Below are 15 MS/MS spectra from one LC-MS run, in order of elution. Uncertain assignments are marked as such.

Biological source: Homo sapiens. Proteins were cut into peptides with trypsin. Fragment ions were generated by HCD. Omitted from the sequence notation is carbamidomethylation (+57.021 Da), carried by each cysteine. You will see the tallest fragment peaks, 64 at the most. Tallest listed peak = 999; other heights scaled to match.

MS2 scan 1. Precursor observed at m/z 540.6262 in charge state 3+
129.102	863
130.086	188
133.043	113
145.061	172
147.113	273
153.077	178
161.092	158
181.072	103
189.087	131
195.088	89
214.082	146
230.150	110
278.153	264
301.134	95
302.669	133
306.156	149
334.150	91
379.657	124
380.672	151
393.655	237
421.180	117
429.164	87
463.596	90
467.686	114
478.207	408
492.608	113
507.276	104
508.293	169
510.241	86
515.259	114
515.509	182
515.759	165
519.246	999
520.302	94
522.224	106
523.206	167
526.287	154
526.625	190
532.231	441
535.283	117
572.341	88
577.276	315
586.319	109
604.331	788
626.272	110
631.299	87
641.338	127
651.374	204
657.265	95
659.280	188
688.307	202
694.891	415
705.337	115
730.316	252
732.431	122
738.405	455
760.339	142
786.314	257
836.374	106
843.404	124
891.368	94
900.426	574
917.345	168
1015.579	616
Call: [Carbamyl]-TSSGTKPSVKPTSATK
Certainty: almost certain, 99%
Molecular formula: C67H118N20O26
Matched intensity: 38%
Bond coverage: 9 of 15
Protein's organism: Homo sapiens
Order not fixed by the main ion series: G4-T5, P7-V9, T12-T15
Fragment matches: {"129.102": "y1-H2O", "130.086": "y1-NH3", "145.061": "b1", "147.113": "y1", "214.082": "b2-H2O", "230.150": "y2-H2O", "302.669": "y6++", "463.596": "y14+++", "492.608": "y15+++", "507.276": "y5", "508.293": "y10++", "572.341": "y11++", "586.319": "y6-H2O", "604.331": "y6", "651.374": "y13++", "694.891": "y14++", "732.431": "y7", "738.405": "y15++", "1015.579": "y10"}

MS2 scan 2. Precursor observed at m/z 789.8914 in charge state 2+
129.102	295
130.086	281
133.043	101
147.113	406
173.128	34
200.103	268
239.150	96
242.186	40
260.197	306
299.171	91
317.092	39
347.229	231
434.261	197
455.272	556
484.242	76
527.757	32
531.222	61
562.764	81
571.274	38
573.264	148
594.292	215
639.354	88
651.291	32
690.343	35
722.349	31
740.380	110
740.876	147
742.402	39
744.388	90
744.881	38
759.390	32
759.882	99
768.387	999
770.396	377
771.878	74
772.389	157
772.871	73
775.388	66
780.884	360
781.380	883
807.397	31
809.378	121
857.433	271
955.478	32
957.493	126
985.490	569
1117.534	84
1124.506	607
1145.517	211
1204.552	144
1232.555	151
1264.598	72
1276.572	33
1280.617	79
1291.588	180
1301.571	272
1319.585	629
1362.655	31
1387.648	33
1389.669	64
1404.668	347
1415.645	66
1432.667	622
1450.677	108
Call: [Carbamyl]-GVVRPSMSQCSSLK
Certainty: almost certain, 99%
Molecular formula: C63H111N21O22S2
Matched intensity: 79%
Bond coverage: 11 of 13
Protein's organism: Homo sapiens
Order not fixed by the main ion series: G1-V2, P5-S6
Fragment matches: {"129.102": "y1-H2O", "130.086": "y1-NH3", "133.043": "immonium C(cam)", "147.113": "y1", "200.103": "b2", "242.186": "y2-H2O", "260.197": "y2", "299.171": "b3", "347.229": "y3", "434.261": "y4", "455.272": "b4", "484.242": "b9-H2O++", "531.222": "int PSMSQ", "562.764": "y10++", "573.264": "b10++", "594.292": "y5", "639.354": "b6", "651.291": "b12-H2O++", "690.343": "y12++", "722.349": "y6", "742.402": "a7", "770.396": "b7", "780.884": "parent-H2O++", "781.380": "parent-NH3++", "809.378": "y7", "857.433": "b8", "957.493": "a9", "985.490": "b9", "1124.506": "y10", "1145.517": "b10", "1204.552": "a11", "1232.555": "b11", "1280.617": "y11", "1291.588": "a12", "1301.571": "b12-H2O", "1319.585": "b12", "1362.655": "y12-NH3", "1404.668": "a13", "1415.645": "b13-NH3", "1432.667": "b13"}

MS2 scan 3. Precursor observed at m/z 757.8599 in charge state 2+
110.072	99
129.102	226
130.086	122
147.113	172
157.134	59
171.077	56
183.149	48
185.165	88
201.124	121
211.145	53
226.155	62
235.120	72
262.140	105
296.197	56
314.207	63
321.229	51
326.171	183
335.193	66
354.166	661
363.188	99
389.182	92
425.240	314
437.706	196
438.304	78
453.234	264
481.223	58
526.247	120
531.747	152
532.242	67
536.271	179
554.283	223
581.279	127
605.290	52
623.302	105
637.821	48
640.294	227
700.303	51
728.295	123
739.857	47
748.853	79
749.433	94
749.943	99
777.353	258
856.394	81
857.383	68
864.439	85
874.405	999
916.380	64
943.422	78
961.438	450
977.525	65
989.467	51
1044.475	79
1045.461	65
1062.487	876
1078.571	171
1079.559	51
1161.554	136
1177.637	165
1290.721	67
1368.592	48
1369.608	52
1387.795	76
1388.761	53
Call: [Gln->pyro-Glu]-QELVTSPHNYTDK
Certainty: almost certain, 99%
Molecular formula: C66H99N17O24
Matched intensity: 80%
Bond coverage: 11 of 12
Protein's organism: Homo sapiens
Order not fixed by the main ion series: Q1-E2
Fragment matches: {"110.072": "immonium H", "129.102": "y1-H2O", "130.086": "y1-NH3", "147.113": "y1", "201.124": "int VT", "235.120": "int PH", "262.140": "y2", "296.197": "int LVT-H2O", "314.207": "int LVT", "326.171": "a3", "354.166": "b3", "363.188": "y3", "389.182": "y6++", "425.240": "a4", "437.706": "y7++", "453.234": "b4", "481.223": "y8++", "526.247": "y4", "531.747": "y9++", "536.271": "b5-H2O", "554.283": "b5", "581.279": "y10++", "623.302": "b6-H2O", "637.821": "y11++", "640.294": "y5", "728.295": "int PHNYTD", "748.853": "parent-H2O++", "777.353": "y6", "856.394": "y7-H2O", "857.383": "y7-NH3", "874.405": "y7", "943.422": "y8-H2O", "961.438": "y8", "989.467": "b9", "1044.475": "y9-H2O", "1045.461": "y9-NH3", "1062.487": "y9", "1161.554": "y10"}
Probable second peptide in the scan: KPIVTINTNSISTK (2+), giving b2 226.155, y3 335.193, b4 438.304, y8 864.439, y9 977.525, y10 1078.571, y11 1177.637, y12 1290.721

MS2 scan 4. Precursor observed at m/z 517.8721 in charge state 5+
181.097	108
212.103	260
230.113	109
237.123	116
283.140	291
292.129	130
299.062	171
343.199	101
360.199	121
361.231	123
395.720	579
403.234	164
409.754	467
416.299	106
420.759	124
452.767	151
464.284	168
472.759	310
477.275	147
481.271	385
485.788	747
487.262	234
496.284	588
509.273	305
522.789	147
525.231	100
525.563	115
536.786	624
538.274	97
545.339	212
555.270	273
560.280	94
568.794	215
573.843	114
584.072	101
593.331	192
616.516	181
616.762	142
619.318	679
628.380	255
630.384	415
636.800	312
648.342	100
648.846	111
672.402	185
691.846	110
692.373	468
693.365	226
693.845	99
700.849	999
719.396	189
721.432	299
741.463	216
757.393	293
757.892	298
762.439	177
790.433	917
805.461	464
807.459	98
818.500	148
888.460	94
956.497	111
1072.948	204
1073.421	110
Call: THRGPGLAPGQIYTYPARCWRK
Certainty: highly likely, 90%
Molecular formula: C116H177N37O29S
Matched intensity: 41%
Bond coverage: 8 of 21
Protein's organism: Homo sapiens
Order not fixed by the main ion series: T1-L7, P9-G10, P16-K22
Fragment matches: {"212.103": "int GPG", "283.140": "int PGQ", "360.199": "b7++", "395.720": "b8++", "472.759": "b10++", "487.262": "y7++", "536.786": "b11++", "560.280": "y8-NH3++", "568.794": "y8++", "593.331": "b12++", "619.318": "y9++", "691.846": "y10-H2O++", "700.849": "y10++", "719.396": "b7", "757.393": "y11++", "757.892": "y11++ isotope", "762.439": "a8", "790.433": "b8", "956.497": "y7-NH3"}

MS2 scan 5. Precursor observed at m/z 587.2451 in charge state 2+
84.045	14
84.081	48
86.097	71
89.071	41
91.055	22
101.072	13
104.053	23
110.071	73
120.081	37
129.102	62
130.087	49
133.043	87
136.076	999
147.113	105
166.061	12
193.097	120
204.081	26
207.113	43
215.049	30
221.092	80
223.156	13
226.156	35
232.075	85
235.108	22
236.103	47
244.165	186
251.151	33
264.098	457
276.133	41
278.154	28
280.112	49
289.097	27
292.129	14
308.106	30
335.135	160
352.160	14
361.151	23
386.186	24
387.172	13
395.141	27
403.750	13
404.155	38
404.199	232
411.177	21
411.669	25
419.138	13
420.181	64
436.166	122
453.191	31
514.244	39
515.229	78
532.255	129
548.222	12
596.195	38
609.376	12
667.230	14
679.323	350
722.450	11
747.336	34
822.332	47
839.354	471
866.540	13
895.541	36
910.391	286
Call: [Carbamyl]-GYACFQCPK
Certainty: almost certain, 99%
Molecular formula: C50H72N14O15S2
Matched intensity: 84%
Bond coverage: 7 of 8
Protein's organism: Homo sapiens
Order not fixed by the main ion series: G1-Y2
Fragment matches: {"84.045": "immonium Q-NH3", "84.081": "immonium K-NH3", "101.072": "immonium Q", "120.081": "immonium F", "129.102": "y1-H2O", "130.087": "y1-NH3", "133.043": "immonium C(cam)", "136.076": "immonium Y", "147.113": "y1", "204.081": "int AC-CO", "207.113": "int YA-CO", "226.156": "y2-H2O", "232.075": "int AC", "235.108": "int YA", "236.103": "a2", "244.165": "y2", "264.098": "b2", "276.133": "int FQ", "280.112": "int CF-CO", "289.097": "int QC", "308.106": "int CF", "335.135": "b3", "386.186": "y3-H2O", "387.172": "y3-NH3", "395.141": "int YAC", "404.199": "y3", "411.669": "y6-NH3++", "420.181": "y6++", "436.166": "int CFQ", "514.244": "y4-H2O", "515.229": "y4-NH3", "532.255": "y4", "596.195": "int CFQC", "679.323": "y5", "822.332": "y6-NH3", "839.354": "y6", "910.391": "y7"}

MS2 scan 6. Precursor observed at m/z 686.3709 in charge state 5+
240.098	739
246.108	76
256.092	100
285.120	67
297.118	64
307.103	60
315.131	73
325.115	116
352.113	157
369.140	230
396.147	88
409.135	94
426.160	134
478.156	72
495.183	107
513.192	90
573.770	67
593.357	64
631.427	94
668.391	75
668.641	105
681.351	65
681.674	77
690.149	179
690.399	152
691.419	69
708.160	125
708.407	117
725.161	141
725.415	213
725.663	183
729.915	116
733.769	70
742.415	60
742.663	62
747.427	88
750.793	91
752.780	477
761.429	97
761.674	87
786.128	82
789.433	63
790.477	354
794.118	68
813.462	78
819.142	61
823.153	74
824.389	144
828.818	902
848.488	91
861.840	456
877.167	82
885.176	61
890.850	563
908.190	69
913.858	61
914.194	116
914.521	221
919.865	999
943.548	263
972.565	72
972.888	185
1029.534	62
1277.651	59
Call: [Gln->pyro-Glu]-QQEGSSASSVDLGQMFINNRRGKPLILSRKK
Certainty: highly likely, 90%
Molecular formula: C146H247N47O46S
Matched intensity: 58%
Bond coverage: 13 of 30
Protein's organism: Homo sapiens
Order not fixed by the main ion series: Q1-Q2, Q14-I26, L27-K31
Fragment matches: {"240.098": "b2", "246.108": "int SSA", "297.118": "int QEG-H2O", "315.131": "int QEG", "352.113": "b3-NH3", "369.140": "b3", "409.135": "b4-NH3", "426.160": "b4", "495.183": "b5-H2O", "513.192": "b5", "631.427": "y5", "733.769": "y18+++", "752.780": "y19+++", "790.477": "y20+++", "828.818": "y21+++", "861.840": "y22+++", "890.850": "y23+++", "919.865": "y24+++", "943.548": "y25+++", "972.565": "y26+++"}

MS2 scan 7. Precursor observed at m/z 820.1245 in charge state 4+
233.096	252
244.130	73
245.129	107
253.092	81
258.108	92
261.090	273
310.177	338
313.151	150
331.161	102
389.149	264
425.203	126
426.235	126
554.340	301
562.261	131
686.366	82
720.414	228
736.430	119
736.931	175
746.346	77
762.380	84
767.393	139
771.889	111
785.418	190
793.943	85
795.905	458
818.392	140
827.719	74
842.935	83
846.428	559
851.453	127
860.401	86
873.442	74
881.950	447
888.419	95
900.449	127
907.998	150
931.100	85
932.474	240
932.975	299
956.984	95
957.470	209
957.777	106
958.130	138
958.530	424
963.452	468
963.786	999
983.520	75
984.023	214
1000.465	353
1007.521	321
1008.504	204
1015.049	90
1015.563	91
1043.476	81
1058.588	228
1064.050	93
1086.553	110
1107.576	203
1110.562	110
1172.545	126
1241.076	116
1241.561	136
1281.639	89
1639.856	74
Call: MEQPFYHDDSYTATGYGRAPGGLSLHDYK selected as M+1
Certainty: highly likely, 90%
Molecular formula: C146H206N38O47S
Matched intensity: 44%
Bond coverage: 14 of 28
Protein's organism: Homo sapiens
Order not fixed by the main ion series: M1-E2, F5-Y6, D8-T12, Y16-A19, P20-L23, S24-L25, Y28-K29
Fragment matches: {"233.096": "a2", "261.090": "b2", "310.177": "y2", "331.161": "int TATG", "389.149": "b3", "425.203": "y3", "562.261": "y4", "762.380": "y6", "767.393": "y14++", "795.905": "y15++", "827.719": "y23+++", "846.428": "y16++", "873.442": "y17-NH3++", "881.950": "y17++", "931.100": "y25+++", "963.452": "y26+++", "963.786": "y26+++ isotope", "1086.553": "y10", "1172.545": "y22++", "1241.076": "y23++"}

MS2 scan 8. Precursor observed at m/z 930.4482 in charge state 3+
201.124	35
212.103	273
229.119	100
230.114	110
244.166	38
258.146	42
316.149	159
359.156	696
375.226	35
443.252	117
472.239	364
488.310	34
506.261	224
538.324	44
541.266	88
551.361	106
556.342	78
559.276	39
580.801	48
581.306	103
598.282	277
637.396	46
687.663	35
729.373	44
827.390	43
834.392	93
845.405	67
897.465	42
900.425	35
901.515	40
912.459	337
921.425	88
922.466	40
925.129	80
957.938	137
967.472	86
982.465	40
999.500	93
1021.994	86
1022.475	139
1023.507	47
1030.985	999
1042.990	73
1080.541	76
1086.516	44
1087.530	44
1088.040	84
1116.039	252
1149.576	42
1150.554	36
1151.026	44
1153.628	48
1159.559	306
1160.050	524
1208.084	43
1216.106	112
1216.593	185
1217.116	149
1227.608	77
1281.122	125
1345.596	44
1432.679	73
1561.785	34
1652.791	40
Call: [Carbamyl]-SVELSGLPSTSQQHFARSPACPFDK
Certainty: highly likely, 90%
Molecular formula: C120H185N35O40S
Matched intensity: 58%
Bond coverage: 11 of 24
Protein's organism: Homo sapiens
Order not fixed by the main ion series: S1-V2, S9-Q13, H14-R17, P19-C21, P22-K25
Fragment matches: {"201.124": "int LS", "212.103": "b2-H2O", "229.119": "int VE", "230.114": "b2", "258.146": "int LSG", "359.156": "b3", "472.239": "b4", "506.261": "y4", "541.266": "b5-H2O", "559.276": "b5", "598.282": "b6-H2O", "729.373": "b7", "834.392": "y7", "921.425": "y8", "982.465": "y17++", "1021.994": "y18-H2O++", "1022.475": "y18-NH3++", "1030.985": "y18++", "1087.530": "y19++", "1088.040": "y19++ isotope", "1116.039": "y20++", "1150.554": "y21-H2O++", "1151.026": "y21-NH3++", "1159.559": "y21++", "1216.106": "y22++", "1432.679": "y12"}

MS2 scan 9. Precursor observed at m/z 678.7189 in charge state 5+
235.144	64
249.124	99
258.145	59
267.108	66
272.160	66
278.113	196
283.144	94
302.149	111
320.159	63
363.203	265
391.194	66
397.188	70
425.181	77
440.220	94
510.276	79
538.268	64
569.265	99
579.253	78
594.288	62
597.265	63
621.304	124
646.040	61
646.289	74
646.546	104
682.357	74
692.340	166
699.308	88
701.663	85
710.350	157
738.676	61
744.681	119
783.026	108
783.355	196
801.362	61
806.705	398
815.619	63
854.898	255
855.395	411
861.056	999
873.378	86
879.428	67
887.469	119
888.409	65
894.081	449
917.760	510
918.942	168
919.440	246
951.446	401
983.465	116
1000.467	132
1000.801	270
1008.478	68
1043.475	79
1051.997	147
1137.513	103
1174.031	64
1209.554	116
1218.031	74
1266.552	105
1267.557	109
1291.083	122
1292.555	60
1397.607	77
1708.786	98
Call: LGGYFTAVYADEHEKPTLMEEEERGNFEK
Certainty: almost certain, 99%
Molecular formula: C150H221N37O51S
Matched intensity: 87%
Bond coverage: 18 of 28
Protein's organism: Homo sapiens
Order not fixed by the main ion series: L1-Y4, P16-L18, E23-R24, G25-K29
Fragment matches: {"249.124": "int FT", "258.145": "y2-H2O", "267.108": "int EH", "272.160": "int TAV", "278.113": "int GGY", "302.149": "int FTA-H2O", "320.159": "int FTA", "363.203": "a4", "391.194": "b4", "425.181": "int GGYF", "440.220": "y7++", "510.276": "a5", "538.268": "b5", "569.265": "y9++", "594.288": "y5", "621.304": "b6-H2O", "682.357": "a7", "692.340": "b7-H2O", "699.308": "y11++", "701.663": "y17+++", "710.350": "b7", "744.681": "y18+++", "783.026": "y19+++", "783.355": "y19+++ isotope", "806.705": "y20+++", "854.898": "y14++", "855.395": "y14++ isotope", "861.056": "y21+++", "879.428": "y7", "894.081": "y22+++", "917.760": "y23+++", "918.942": "y15++", "919.440": "y15++ isotope", "951.446": "y24+++", "983.465": "y16++", "1000.467": "y25+++", "1000.801": "y25+++ isotope", "1008.478": "y8", "1043.475": "y17-NH3++", "1051.997": "y17++", "1137.513": "y9", "1174.031": "y19++", "1209.554": "y20++", "1266.552": "y10", "1267.557": "y10 isotope", "1291.083": "y21++", "1397.607": "y11", "1708.786": "y14"}

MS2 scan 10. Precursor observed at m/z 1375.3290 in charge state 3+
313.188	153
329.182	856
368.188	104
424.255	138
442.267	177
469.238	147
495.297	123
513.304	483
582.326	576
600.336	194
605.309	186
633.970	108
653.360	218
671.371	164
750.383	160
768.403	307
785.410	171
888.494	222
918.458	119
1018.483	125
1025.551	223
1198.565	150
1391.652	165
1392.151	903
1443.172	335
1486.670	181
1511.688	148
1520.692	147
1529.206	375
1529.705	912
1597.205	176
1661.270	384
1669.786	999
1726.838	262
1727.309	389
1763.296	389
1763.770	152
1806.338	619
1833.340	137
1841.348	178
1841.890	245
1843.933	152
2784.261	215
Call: SLQLASANPAISSTPYQCTVCQSEYNNLHGLLTHYGK selected as M+1
Certainty: more likely than not, 80%
Fragment matches: {"313.188": "int QLA", "329.182": "b3", "424.255": "b4-H2O", "442.267": "b4", "495.297": "b5-H2O", "513.304": "b5", "582.326": "b6-H2O", "600.336": "b6", "605.309": "y5", "653.360": "b7-H2O", "671.371": "b7", "768.403": "b8-NH3", "785.410": "b8", "888.494": "y8", "1025.551": "y9", "1391.652": "y23++", "1392.151": "y23++ isotope", "1520.692": "y26-NH3++", "1529.206": "y26++", "1529.705": "y26++ isotope", "1661.270": "y29-NH3++", "1669.786": "y29++", "1726.838": "y30++", "1841.348": "y33++"}

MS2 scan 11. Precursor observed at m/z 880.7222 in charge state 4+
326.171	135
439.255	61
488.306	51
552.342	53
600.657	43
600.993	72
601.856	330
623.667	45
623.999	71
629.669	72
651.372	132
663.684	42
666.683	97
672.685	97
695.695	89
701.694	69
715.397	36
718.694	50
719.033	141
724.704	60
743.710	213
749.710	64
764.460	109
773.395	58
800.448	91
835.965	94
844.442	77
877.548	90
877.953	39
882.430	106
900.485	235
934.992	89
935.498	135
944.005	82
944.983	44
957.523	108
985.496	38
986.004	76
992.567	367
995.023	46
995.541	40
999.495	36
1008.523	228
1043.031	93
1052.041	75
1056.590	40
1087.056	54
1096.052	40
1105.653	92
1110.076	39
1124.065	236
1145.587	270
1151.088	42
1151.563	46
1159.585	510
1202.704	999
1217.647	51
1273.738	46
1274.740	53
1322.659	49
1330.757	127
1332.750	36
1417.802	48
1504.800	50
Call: GLSSHARSHLRQLGVAESESSGAPIDLLYELVK
Certainty: highly likely, 90%
Molecular formula: C153H251N45O50
Matched intensity: 70%
Bond coverage: 15 of 32
Protein's organism: Homo sapiens
Order not fixed by the main ion series: G1-V15, E30-K33
Fragment matches: {"326.171": "int PID", "439.255": "int PIDL", "488.306": "y4", "552.342": "int PIDLL", "600.657": "b17+++", "600.993": "b17+++ isotope", "601.856": "y10++", "629.669": "b18+++", "651.372": "y5", "672.685": "b19+++", "701.694": "b20+++", "749.710": "b22+++", "764.460": "y6", "773.395": "b23+++", "800.448": "b15++", "835.965": "b16++", "877.548": "y7", "900.485": "b17++", "934.992": "b18-H2O++", "935.498": "b18-NH3++", "944.005": "b18++", "992.567": "y8", "1008.523": "b19++", "1043.031": "b20-H2O++", "1052.041": "b20++", "1105.653": "y9", "1124.065": "b22++", "1159.585": "b23++", "1202.704": "y10", "1273.738": "y11", "1274.740": "y11 isotope", "1330.757": "y12", "1417.802": "y13"}

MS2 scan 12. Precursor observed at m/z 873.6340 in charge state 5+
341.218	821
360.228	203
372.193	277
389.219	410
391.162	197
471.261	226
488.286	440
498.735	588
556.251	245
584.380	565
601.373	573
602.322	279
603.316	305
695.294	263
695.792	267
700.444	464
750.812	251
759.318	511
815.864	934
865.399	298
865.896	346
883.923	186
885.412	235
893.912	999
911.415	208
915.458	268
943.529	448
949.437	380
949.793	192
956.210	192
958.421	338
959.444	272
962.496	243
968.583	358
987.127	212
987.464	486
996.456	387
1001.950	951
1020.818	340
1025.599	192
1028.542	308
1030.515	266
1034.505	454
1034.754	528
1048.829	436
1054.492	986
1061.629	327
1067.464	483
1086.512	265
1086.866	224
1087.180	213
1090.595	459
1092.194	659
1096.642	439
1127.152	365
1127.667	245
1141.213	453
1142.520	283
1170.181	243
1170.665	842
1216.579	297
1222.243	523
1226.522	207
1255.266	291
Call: VLQFLVDQFLTTNIAREELMSEGVIQYDDHCRVCHK
Certainty: almost certain, 99%
Molecular formula: C190H299N53O59S3
Matched intensity: 64%
Bond coverage: 21 of 35
Protein's organism: Homo sapiens
Order not fixed by the main ion series: V1-Q3, D7-Q8, N13-I14, A15-L19, H30-K36
Fragment matches: {"341.218": "b3", "360.228": "int FLV", "389.219": "int LQF", "391.162": "int DQF", "471.261": "b4-NH3", "488.286": "b4", "498.735": "y7++", "556.251": "y8++", "601.373": "b5", "695.294": "y10++", "695.792": "y10++ isotope", "700.444": "b6", "750.812": "y11-NH3++", "759.318": "y11++", "815.864": "y12++", "865.399": "y13++", "865.896": "y13++ isotope", "885.412": "y14-NH3++", "893.912": "y14++", "911.415": "y22+++", "943.529": "b8", "949.437": "y15-H2O++", "958.421": "y15++", "987.127": "y24+++", "987.464": "y24+++ isotope", "996.456": "y7", "1001.950": "y16++", "1020.818": "y25+++", "1054.492": "y26+++", "1067.464": "y17++", "1090.595": "b9", "1092.194": "y27+++", "1141.213": "y28+++", "1222.243": "y30+++", "1226.522": "y9", "1255.266": "y31+++"}

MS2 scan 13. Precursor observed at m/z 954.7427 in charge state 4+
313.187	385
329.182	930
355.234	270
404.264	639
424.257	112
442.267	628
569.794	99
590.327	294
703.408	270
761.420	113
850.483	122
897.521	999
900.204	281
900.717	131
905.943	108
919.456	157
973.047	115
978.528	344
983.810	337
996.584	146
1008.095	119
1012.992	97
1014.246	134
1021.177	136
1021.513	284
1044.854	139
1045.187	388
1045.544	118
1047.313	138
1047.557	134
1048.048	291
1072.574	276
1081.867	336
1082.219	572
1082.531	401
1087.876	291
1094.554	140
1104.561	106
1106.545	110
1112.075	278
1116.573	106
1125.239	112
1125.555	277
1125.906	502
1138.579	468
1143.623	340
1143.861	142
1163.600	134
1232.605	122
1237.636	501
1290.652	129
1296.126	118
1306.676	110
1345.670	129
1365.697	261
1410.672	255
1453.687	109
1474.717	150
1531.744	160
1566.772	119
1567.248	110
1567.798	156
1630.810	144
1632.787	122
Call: TVQLIQALEEVQEFHQLESNLQVCQFLADTRK selected as M+1
Certainty: highly likely, 90%
Molecular formula: C167H268N46O54S
Matched intensity: 49%
Bond coverage: 18 of 31
Protein's organism: Homo sapiens
Order not fixed by the main ion series: T1-Q3, Q12-S19, N20-L21, A28-D29, T30-K32
Fragment matches: {"313.187": "int IQA", "329.182": "b3", "355.234": "int QLI", "404.264": "y3", "424.257": "b4-H2O", "442.267": "b4", "569.794": "y9++", "590.327": "y5", "703.408": "y6", "850.483": "y7", "978.528": "y8", "996.584": "b9", "1021.177": "y25+++", "1021.513": "y25+++ isotope", "1044.854": "y26+++", "1045.187": "y26+++ isotope", "1112.075": "b19++", "1125.239": "y28+++", "1138.579": "y9", "1237.636": "y10", "1296.126": "y21++", "1345.670": "y22++", "1365.697": "y11", "1410.672": "b24-NH3++", "1474.717": "y24++", "1566.772": "y26++", "1630.810": "y27++"}

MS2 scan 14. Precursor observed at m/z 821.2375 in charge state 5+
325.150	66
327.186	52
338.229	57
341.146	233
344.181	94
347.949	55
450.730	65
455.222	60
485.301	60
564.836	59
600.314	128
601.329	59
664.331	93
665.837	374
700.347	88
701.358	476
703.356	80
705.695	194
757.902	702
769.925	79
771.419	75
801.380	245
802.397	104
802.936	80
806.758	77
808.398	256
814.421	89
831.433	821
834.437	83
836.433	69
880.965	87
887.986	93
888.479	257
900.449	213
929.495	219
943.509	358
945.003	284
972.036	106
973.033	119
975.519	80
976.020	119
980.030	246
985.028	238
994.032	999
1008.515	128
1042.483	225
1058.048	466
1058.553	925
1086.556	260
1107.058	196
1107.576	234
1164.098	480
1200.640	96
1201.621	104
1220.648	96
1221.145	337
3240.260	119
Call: TTQEAERILLRTQTPFTPENLFLAMLSVVHCNSRK selected as M+1
Certainty: highly likely, 90%
Molecular formula: C179H294N52O54S2
Matched intensity: 67%
Bond coverage: 13 of 34
Protein's organism: Homo sapiens
Order not fixed by the main ion series: T1-F16, P18-E19, S27-V28, C31-K35
Fragment matches: {"341.146": "int PEN", "450.730": "y7++", "600.314": "y10++", "664.331": "y5", "665.837": "y11++", "701.358": "y12++", "705.695": "y18+++", "757.902": "y13++", "801.380": "y6", "831.433": "y14++", "887.986": "y15++", "900.449": "y7", "943.509": "b16++", "945.003": "y16++", "985.028": "b17-H2O++", "994.032": "b17++", "1058.048": "y18++", "1058.553": "y18++ isotope", "1086.556": "y9", "1164.098": "b20++", "1220.648": "b21++", "1221.145": "b21++ isotope"}

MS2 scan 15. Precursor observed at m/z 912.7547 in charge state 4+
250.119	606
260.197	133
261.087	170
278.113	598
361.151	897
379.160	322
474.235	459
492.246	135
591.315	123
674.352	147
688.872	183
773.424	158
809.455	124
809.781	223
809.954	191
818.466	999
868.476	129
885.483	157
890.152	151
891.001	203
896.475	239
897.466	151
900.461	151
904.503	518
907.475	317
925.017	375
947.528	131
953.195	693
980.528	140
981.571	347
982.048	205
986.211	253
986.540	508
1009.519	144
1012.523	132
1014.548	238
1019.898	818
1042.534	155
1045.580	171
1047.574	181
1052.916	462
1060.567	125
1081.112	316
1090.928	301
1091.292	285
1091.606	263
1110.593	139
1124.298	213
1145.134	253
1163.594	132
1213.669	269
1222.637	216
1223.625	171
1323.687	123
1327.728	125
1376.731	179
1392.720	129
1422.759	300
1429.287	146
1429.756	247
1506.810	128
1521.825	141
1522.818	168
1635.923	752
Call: NYTLVTVFGNLHQAQLGGVPGTYQLVRSFLNIK
Certainty: highly likely, 90%
Molecular formula: C168H263N45O46
Matched intensity: 64%
Bond coverage: 14 of 32
Protein's organism: Homo sapiens
Order not fixed by the main ion series: N1-Y2, F8-L11, G17-V19, P20-N31, I32-K33
Fragment matches: {"250.119": "a2", "260.197": "y2", "261.087": "b2-NH3", "278.113": "b2", "361.151": "b3-H2O", "379.160": "b3", "474.235": "b4-H2O", "492.246": "b4", "591.315": "b5", "674.352": "b6-H2O", "773.424": "b7-H2O", "809.455": "y22+++", "809.954": "y14-NH3++", "818.466": "y14++", "900.461": "b16++", "925.017": "y17++", "953.195": "y26+++", "981.571": "y18++", "986.211": "y27+++", "986.540": "y27+++ isotope", "1019.898": "y28+++", "1045.580": "y19++", "1052.916": "y29+++", "1081.112": "y20++", "1124.298": "y31+++", "1145.134": "y21++", "1213.669": "y22++", "1222.637": "b11", "1429.287": "y26++", "1521.825": "y13-NH3", "1522.818": "y13-NH3 isotope", "1635.923": "y14"}